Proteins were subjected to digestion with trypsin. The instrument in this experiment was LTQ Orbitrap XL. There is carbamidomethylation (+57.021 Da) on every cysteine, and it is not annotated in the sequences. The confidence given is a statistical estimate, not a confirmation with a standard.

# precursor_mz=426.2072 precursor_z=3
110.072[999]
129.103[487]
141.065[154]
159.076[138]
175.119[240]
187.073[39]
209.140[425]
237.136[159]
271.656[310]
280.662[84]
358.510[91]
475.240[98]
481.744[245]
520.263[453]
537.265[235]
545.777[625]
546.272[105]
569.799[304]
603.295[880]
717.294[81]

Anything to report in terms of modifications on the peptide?
None to report.

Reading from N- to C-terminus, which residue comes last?
Arginine, symbol R.

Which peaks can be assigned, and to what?
y1 = 175.119 | y4²⁺ = 280.662 | y7²⁺ = 481.744 | y8²⁺ = 545.777 | y9²⁺ = 603.295 | b2 = 187.073 | b6 = 717.294 | y4-H2O²⁺ = 271.656 | y8-NH3²⁺ = 537.265 | a2 = 159.076

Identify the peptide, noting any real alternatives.
ADQMRDEKQR
How sure: 99%

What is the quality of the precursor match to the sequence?
The m/z calculates to 426.2069, so the error is +0.6 ppm.

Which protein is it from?
DNA-binding transcriptional repressor-GlpR-glycerol-3-phosphate (glpR, Q88NX9), residues 71 to 80.